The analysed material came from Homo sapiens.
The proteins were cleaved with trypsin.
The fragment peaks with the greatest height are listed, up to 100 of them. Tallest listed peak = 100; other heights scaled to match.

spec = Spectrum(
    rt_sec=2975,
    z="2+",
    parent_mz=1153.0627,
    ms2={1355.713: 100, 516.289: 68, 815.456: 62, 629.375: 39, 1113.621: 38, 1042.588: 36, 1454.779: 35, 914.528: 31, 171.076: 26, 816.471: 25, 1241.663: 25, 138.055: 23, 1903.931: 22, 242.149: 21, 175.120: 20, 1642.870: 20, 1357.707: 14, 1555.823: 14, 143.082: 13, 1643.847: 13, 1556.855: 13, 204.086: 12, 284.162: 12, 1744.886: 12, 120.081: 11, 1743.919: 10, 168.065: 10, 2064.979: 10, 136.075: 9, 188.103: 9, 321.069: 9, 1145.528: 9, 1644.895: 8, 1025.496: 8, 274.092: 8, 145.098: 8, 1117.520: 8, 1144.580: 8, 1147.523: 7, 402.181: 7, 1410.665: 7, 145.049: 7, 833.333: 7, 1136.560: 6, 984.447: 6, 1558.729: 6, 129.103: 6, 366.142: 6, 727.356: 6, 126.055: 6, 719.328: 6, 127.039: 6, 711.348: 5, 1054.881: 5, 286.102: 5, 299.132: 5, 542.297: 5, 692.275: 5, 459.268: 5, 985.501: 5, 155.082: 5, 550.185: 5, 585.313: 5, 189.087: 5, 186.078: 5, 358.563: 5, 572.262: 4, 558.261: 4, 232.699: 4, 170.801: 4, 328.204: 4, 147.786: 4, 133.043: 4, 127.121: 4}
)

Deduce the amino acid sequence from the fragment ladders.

The precursor ion (m/z 1153.0627, charge 2+) has a neutral mass of 2304.111 Da.

With water plus a proton (19.018) as the starting point, the y ladder from the C-terminus reads:
y1 175.120: +156.102 = R
y? 459.268: +284.148 = a gap that could be Q + R
y? 516.289: +57.021 = G
y? 629.375: +113.086 = L/I
y? 815.456: +186.081 = W
y? 914.528: +99.072 = V
y? 1042.588: +128.060 = Q
y? 1113.621: +71.033 = A
y? 1241.663: +128.042 = Q
y? 1355.713: +114.050 = N
y? 1454.779: +99.066 = V
y? 1555.823: +101.044 = T
y? 1642.870: +87.047 = S
y? 1743.919: +101.049 = T
y? 1903.931: +160.012 = C(+57.02)
The whole peptide (MH+) lies 401.19 above the last y ion, matching an open gap

b series, reading in from the N-terminus, initial value a proton (1.007):
b2 242.149: +241.142 = a gap that could be L/I + Q
b3 402.181: +160.032 = C(+57.02)

Result: <gap 241.142>C[Carbamidomethyl]C[Carbamidomethyl]TSTVNQAQVWLG<gap 284.148>R, incomplete where a mass is shown. I and L are not distinguished.

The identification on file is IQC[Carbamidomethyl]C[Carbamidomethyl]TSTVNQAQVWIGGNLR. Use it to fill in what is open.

IQ accounts for the 241.142 gap (calc. 241.143).
GNL accounts for the 284.148 gap (calc. 284.148).
Whole peptide: calculated 2304.110 Da, measured 2304.111.

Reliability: 99%
Ions assigned: 133.043 is imm. C(cam); 171.076 is int TS-H2O; 175.120 is y1; 189.087 is int TS; 242.149 is b2; 321.069 is int C[Carbamidomethyl]C[Carbamidomethyl]; 402.181 is b3; 459.268 is y4; 516.289 is y5; 629.375 is y6; 815.456 is y7; 833.333 is b7-H2O; 914.528 is y8; 1042.588 is y9; 1113.621 is y10; 1241.663 is y11; 1355.713 is y12; 1454.779 is y13; 1555.823 is y14; 1642.870 is y15; 1743.919 is y16; 1903.931 is y17